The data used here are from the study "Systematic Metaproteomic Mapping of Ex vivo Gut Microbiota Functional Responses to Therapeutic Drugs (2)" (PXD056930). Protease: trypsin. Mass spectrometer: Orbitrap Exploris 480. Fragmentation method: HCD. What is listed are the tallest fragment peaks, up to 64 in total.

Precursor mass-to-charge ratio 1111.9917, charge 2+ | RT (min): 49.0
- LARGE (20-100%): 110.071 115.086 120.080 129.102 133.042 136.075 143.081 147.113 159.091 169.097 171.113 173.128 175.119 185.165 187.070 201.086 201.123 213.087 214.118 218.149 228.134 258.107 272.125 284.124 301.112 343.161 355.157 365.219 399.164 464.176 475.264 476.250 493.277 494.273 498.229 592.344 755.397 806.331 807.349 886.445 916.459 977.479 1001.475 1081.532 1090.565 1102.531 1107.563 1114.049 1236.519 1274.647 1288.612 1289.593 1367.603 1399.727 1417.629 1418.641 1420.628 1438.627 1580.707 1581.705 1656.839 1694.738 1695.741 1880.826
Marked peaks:
m/z 1288.61: y10
m/z 1102.53: y9
m/z 143.08: b2
m/z 214.12: b3
m/z 201.09: internal-AE
m/z 136.08: imm(Y)
m/z 493.28: y4
m/z 159.09: imm(W)
m/z 1418.64: y11 isotope
m/z 129.10: y1-H2O
m/z 218.15: y2
m/z 365.22: y3
m/z 147.11: y1
m/z 755.40: y6
m/z 592.34: y5
m/z 1417.63: y11
m/z 886.45: y7
m/z 120.08: imm(F)
m/z 258.11: internal-AEG
m/z 1001.48: y8
m/z 1695.74: y13 isotope
m/z 1581.71: y12 isotope
m/z 228.13: internal-VQ
m/z 476.25: y4-NH3
m/z 272.13: internal-AAE
m/z 115.09: a2
m/z 201.12: y2-NH3
m/z 301.11: internal-GEN
m/z 187.07: internal-EG
m/z 475.26: y4-H2O
m/z 464.18: internal-GENY
m/z 806.33: b8
m/z 1694.74: y13
m/z 343.16: b4
m/z 1880.83: y15
m/z 1580.71: y12
Peptide matches:
- AAAEGENYEWTDMYVQFAK [0.99]
Elemental formula: C100H139N23O33S; Mass error: +2.8 ppm; Matched intensity: 63%; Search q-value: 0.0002; Observed mass: 2221.969 Da; Order taken from the database: G5-E6